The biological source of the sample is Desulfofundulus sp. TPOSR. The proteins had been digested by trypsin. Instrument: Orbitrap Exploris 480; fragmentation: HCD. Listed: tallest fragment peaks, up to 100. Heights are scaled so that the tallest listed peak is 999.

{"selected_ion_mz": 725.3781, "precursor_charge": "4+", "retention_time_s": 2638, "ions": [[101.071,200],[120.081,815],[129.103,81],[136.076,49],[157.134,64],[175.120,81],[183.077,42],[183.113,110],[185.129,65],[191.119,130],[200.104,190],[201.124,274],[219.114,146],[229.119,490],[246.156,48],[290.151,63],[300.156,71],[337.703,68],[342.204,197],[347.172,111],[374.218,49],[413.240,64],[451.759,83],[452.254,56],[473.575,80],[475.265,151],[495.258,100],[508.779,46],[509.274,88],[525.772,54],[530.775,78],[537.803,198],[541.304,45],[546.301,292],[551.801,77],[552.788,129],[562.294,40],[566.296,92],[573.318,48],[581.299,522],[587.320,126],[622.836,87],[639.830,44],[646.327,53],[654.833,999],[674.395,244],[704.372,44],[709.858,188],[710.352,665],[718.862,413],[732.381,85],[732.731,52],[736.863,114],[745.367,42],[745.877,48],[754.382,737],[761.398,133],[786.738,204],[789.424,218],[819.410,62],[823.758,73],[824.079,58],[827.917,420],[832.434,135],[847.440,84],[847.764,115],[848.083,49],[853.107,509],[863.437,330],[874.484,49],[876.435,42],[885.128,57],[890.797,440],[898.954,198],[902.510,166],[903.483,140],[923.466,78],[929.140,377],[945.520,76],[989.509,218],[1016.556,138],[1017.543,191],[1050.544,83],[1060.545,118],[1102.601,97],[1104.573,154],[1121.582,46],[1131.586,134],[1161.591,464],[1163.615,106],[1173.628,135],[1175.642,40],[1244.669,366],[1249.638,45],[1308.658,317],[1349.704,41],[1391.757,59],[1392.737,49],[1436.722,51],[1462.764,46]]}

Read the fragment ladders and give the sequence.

At charge 4+, a precursor m/z of 725.3781 gives a neutral mass of 2897.483 Da.

y ladder (C-terminus first), start = water + proton (19.018):
y1 175.120: +156.102 = R
y2 246.156: +71.036 = A
y3 374.218: +128.062 = Q
y4 475.265: +101.047 = T
y5 546.301: +71.036 = A
y6 674.395: +128.094 = K
y7 789.424: +115.029 = D
y8 902.510: +113.086 = L/I
y9 1017.543: +115.033 = D
y10 1104.573: +87.030 = S
y11 1161.591: +57.018 = G
y12 1308.658: +147.067 = F
y13 1436.722: +128.064 = Q
Gap from the last y ion to MH+: 1461.77 = an open gap

b series, read from the N-terminus, beginning at a proton (1.007):
b2 229.119: +228.112 = a gap (could be D + L/I, or E + V, or M + P, in either order)
b3 342.204: +113.085 = L/I
b4 413.240: +71.036 = A
b5 541.304: +128.064 = Q
b6 704.372: +163.068 = Y
b8 989.509: +285.137 = a gap (could be E + R, or V + W, in either order)
b9 1102.601: +113.092 = L/I
b10 1173.628: +71.027 = A
b11 1244.669: +71.041 = A
b13 1462.764: +218.095 = a gap (could be A + F, in either order)

Combined: <gap 228.112>LAQY<gap 285.137>LAA<gap 218.095>QFGSDLDKATQAR. These steps give only the mass of each gap. Read L as L or I.

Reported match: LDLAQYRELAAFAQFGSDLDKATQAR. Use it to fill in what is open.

The gap of 228.112 is LD, calculated 228.111.
The gap of 285.137 is RE, calculated 285.144.
The gap of 218.095 is FA, calculated 218.106.
The whole peptide comes to 2897.467 Da, against 2897.483 measured.

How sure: 99%
Interpreted peaks:
mz,ion
101.071,Q immonium
120.081,F immonium
136.076,Y immonium
157.134,int LA-CO
175.120,y1
185.129,int LA
191.119,int AF-CO
200.104,int AQ
201.124,a2
219.114,int AF
229.119,b2
246.156,y2
290.151,int AAF
300.156,int DLA
337.703,y6++
342.204,b3
347.172,int FAQ
374.218,y3
413.240,b4
451.759,y8++
475.265,y4
495.258,b8++
509.274,y9++
541.304,b5
546.301,y5
551.801,b9++
552.788,y10++
581.299,y11++
587.320,b10++
622.836,b11++
646.327,y12-NH3++
654.833,y12++
674.395,y6
704.372,b6
709.858,y13-H2O++
710.352,y13-NH3++
718.862,y13++
732.381,y20+++
754.382,y14++
786.738,y21+++
789.424,y7
819.410,y15-NH3++
827.917,y15++
853.107,y23+++
863.437,y16++
890.797,y24+++
898.954,y17++
902.510,y8
929.140,y25+++
989.509,b8
1017.543,y9
1102.601,b9
1104.573,y10
1161.591,y11
1173.628,b10
1244.669,b11
1308.658,y12
1436.722,y13
1462.764,b13